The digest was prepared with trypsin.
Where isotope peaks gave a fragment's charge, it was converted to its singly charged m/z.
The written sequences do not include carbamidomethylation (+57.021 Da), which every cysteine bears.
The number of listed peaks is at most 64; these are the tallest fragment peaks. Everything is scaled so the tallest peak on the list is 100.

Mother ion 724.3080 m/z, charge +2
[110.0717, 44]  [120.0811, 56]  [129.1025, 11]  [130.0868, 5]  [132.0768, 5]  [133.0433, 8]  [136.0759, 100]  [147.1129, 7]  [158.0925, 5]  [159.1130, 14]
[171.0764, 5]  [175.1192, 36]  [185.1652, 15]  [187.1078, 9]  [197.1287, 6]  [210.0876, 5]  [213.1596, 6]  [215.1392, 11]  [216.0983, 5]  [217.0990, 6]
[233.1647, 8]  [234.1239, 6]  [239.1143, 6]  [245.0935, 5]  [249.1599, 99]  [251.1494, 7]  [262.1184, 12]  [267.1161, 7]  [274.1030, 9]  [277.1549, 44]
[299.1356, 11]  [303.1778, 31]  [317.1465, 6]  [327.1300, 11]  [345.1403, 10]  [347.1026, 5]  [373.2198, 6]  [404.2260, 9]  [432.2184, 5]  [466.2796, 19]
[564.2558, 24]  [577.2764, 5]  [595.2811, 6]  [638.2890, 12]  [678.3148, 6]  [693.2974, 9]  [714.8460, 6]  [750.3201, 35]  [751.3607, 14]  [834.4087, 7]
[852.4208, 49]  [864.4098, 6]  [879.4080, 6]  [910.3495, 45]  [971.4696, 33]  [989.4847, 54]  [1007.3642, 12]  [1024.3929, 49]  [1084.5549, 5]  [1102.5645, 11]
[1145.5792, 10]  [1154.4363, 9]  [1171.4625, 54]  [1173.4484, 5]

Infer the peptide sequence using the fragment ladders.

The neutral mass of the precursor (m/z 724.3080, 2+) is 1446.601 Da.

y ions: C-terminus first, starting mass water plus a proton (19.018):
y1 175.1192: +156.1014 = R
y2 303.1778: +128.0586 = Q
y3 404.2260: +101.0482 = T
y4 564.2558: +160.0298 = C(+57.02)
y5 693.2974: +129.0416 = E
y6 750.3201: +57.0227 = G
y7 910.3495: +160.0294 = C(+57.02)
y8 1024.3929: +114.0434 = N
y9 1171.4625: +147.0696 = F
Interval from the last y ion to the full peptide (MH+): 276.15 = maybe L/I + Y; order not shown

Together the steps give <276.15>FNCGECTQR, with each open stretch written as its mass.

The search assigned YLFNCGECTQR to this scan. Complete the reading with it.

YL weighs 276.147, for the gap of 276.15.
Its calculated mass is 1446.602 Da, and the precursor gives 1446.601.

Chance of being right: 99%
Peak annotations: 136.0759 -> imm. Y, 249.1599 -> a2, 120.0811 -> imm. F, 1171.4625 -> y9, 1024.3929 -> y8, 910.3495 -> y7, 277.1549 -> b2, 175.1192 -> y1, 750.3201 -> y6, 303.1778 -> y2, 564.2558 -> y4, 262.1184 -> int(FN), 1007.3642 -> y8-NH3, 1154.4363 -> y9-NH3, 404.2260 -> y3, 693.2974 -> y5, 133.0433 -> imm. C(cam), 234.1239 -> int(FN-CO), 158.0925 -> y1-NH3, 347.1026 -> int(CGE)